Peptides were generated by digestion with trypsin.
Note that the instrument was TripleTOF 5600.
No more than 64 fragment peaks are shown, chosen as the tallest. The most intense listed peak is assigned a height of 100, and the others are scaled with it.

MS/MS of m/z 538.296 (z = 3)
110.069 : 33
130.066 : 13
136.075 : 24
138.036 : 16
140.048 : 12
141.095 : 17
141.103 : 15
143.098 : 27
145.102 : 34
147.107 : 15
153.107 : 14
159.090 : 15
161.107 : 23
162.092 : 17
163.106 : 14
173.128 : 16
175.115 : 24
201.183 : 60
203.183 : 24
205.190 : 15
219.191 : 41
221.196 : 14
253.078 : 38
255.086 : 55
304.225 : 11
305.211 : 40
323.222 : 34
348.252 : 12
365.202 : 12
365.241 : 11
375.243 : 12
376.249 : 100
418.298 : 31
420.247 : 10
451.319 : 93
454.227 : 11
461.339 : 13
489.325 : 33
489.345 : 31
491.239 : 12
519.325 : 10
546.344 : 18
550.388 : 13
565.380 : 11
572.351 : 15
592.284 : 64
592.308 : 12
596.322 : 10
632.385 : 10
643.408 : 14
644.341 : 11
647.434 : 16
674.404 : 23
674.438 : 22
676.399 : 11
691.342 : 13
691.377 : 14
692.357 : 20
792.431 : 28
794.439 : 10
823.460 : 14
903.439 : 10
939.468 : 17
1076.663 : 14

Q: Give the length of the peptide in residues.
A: Its length is 12 residues.

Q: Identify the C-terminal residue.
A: R, arginine.

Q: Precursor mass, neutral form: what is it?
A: Neutral mass = 3 × (m/z − 1.00728) = 1611.866 Da.

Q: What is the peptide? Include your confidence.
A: [+304.2054]-AIGQFTVTANMR
P(correct): 0.99

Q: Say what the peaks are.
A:
175.115,y1+
305.211,tag ion
348.252,a1+
376.249,b1+
461.339,a2+
489.325,b2+
491.239,y4+
546.344,b3+
592.284,y5+
674.404,b4+
691.342,y6+
939.468,y8+